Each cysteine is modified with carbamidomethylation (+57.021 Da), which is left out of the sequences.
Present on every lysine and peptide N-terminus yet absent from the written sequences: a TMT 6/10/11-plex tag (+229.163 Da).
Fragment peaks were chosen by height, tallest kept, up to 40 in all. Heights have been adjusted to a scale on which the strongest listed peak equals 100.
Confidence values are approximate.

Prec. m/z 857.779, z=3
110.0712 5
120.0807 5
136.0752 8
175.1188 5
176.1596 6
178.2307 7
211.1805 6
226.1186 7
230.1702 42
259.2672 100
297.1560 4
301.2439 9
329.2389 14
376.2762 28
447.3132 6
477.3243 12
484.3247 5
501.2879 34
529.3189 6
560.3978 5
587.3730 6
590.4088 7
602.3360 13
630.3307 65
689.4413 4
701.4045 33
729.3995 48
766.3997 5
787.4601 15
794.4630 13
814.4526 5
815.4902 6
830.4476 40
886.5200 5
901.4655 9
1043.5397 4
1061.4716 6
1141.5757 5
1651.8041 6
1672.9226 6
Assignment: VAEYGTSFGAPTEVEN(deam)ELAK
Match confidence: 75%
Other candidates: VAEYGTSFGAPTEVENELAK isolated at M+1, probability 5%
Fragment assignments (top candidate): 120.0807 (imm F); 136.0752 (imm Y); 230.1702 (cleaved tag); 301.2439 (a1); 329.2389 (b1); 376.2762 (y1); 447.3132 (y2); 529.3189 (b3); 560.3978 (y3); 689.4413 (y4); 1141.5757 (b9)

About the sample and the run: The sample was taken from Bacillus subtilis PY79. Experimental condition: strain: PY79; material: mature spores; extract: high pH reversed-phase peptide fraction; fraction: 2. The protein sample was treated with trypsin for digestion. MS/MS acquired on Orbitrap Fusion.